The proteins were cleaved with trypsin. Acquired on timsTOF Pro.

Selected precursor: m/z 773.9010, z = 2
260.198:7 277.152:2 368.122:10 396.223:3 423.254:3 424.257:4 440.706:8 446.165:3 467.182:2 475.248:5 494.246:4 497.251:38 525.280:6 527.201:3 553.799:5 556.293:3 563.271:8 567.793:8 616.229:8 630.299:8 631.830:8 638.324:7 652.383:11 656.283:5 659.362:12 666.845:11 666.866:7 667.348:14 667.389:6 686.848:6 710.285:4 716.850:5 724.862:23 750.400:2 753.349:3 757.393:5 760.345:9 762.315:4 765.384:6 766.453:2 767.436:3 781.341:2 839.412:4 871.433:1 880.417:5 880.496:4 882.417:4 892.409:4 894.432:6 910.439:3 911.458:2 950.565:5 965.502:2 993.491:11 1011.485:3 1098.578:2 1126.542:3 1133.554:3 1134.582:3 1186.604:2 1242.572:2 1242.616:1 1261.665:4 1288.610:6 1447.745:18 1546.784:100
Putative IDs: {"VDAKDDHVIMYLK": "99%"}
Elemental formula: C69H111N17O21S
Theoretical neutral mass: 1545.7861 Da
Intensity explained: 52%
Backbone bonds with an ion: 9 of 12
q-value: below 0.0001
Peaks accounted for: y2 = 260.20 | y3 = 423.25 | y5 = 667.39 | y6 = 766.45 | y9 = 1133.55 | y10 = 1261.67 | y11++ = 666.85 | y12 = 1447.75 | b7 = 781.34 | b8 = 880.42 | b8++ = 440.71 | b9 = 993.49 | b9++ = 497.25 | b4-H2O = 396.22 | a7 = 753.35 | a9 = 965.50 | prec-NH3++ = 765.38 | prec = 1546.78 | internal DDH = 368.12 | y11++ iso1 = 667.35